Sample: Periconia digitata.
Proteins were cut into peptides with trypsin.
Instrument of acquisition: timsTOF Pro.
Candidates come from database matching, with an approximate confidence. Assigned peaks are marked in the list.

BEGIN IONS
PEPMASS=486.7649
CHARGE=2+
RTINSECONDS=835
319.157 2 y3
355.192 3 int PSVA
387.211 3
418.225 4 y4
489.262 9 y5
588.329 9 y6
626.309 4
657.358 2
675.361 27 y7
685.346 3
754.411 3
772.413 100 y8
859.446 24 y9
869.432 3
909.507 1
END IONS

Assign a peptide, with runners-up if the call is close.
ISPSVAVGDK
Probability: 99%

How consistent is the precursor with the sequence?
The expected m/z is 486.7717, making the error -13.9 ppm.